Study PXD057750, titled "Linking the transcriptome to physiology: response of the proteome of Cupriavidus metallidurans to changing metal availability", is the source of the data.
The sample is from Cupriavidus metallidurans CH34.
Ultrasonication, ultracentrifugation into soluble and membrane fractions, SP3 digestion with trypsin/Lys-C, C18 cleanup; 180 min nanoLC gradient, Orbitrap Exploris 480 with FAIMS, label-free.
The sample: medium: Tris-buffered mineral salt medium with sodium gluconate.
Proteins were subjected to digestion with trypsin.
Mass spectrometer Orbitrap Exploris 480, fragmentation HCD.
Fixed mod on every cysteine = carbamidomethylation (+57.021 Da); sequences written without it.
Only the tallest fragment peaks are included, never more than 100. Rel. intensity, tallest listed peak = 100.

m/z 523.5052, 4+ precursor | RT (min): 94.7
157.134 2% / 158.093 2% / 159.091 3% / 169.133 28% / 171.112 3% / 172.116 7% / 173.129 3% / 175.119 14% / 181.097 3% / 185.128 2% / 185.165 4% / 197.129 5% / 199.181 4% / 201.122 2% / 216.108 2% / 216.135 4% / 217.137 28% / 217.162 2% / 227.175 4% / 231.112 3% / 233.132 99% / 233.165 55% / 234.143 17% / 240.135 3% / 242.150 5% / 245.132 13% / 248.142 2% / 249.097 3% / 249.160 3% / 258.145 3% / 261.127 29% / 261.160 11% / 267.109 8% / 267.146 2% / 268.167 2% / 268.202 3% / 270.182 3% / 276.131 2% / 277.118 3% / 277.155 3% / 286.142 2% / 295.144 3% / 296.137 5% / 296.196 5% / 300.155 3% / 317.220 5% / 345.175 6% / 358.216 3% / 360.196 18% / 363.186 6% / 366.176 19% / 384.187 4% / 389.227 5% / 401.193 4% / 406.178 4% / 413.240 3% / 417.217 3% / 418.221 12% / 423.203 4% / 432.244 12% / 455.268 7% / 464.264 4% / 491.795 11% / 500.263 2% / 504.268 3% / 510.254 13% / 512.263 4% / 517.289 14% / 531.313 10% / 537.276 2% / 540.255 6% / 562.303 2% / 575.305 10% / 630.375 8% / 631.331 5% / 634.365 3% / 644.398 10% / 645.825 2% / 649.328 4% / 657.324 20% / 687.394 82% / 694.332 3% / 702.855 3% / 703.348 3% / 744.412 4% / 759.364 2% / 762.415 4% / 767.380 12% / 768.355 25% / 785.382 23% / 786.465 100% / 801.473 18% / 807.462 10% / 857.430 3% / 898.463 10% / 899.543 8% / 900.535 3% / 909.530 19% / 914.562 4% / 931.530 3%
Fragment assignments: no ion series assigned
Best match: unidentified
Observed mass: 2089.992 Da